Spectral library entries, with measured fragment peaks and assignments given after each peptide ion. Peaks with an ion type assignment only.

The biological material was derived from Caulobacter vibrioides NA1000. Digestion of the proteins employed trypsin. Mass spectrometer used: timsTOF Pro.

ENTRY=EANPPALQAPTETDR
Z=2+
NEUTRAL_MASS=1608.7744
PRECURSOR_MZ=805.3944
Peak m/z,Abundance,annotation
1295.665,1.00,y(12)
1609.782,0.27,prec
718.335,0.20,y(6)
1409.709,0.20,y(13)
789.371,0.12,y(7)
1391.666,0.08,y(13)-H2O
1030.519,0.08,y(9)
297.118,0.05,b(3)-H2O
379.232,0.05,int. PPAL
693.357,0.05,b(7)
391.197,0.05,y(3)
507.291,0.04,int. PPALQ
315.129,0.04,b(3)
1198.596,0.03,y(11)
821.410,0.03,b(8)
917.433,0.03,y(8)
803.409,0.02,b(8)-H2O
639.832,0.02,y(12)-NH3²⁺
676.337,0.02,b(7)-NH3
509.241,0.02,b(5)
599.812,0.02,y(11)²⁺
1101.548,0.02,y(10)
395.184,0.02,y(7)²⁺
900.401,0.02,y(8)-NH3
507.256,0.01,y(9)-NH3²⁺
$$$$
Assignment confidence: firm